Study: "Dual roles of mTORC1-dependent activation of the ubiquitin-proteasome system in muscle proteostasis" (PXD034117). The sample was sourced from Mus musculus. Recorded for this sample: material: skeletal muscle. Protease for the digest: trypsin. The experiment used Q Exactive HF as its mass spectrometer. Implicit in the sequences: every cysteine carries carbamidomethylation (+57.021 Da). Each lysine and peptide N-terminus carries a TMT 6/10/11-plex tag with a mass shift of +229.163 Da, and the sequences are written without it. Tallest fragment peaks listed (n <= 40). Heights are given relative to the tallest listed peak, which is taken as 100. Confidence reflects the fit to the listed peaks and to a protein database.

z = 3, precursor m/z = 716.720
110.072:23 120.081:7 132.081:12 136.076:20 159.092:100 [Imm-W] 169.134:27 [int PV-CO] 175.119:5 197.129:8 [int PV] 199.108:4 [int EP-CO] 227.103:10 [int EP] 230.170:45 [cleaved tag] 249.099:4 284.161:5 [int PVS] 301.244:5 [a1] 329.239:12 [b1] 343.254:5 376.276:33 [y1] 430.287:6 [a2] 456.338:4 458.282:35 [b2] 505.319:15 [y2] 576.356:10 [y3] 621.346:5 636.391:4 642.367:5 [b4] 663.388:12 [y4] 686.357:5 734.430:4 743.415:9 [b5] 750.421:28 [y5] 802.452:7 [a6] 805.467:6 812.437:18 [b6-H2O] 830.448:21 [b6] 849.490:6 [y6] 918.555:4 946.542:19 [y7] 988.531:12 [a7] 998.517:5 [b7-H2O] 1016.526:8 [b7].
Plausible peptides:
1. VEPSTSWWPVSSAEK [0.99]
Modified residues: only the fixed ones | Molecular formula: C93[13C]8H152N20[15N]2O29 | Source protein: Integrin alpha-7 (Itga7, Q61738) | Location: 972-986 | Observed mass: 2147.138 Da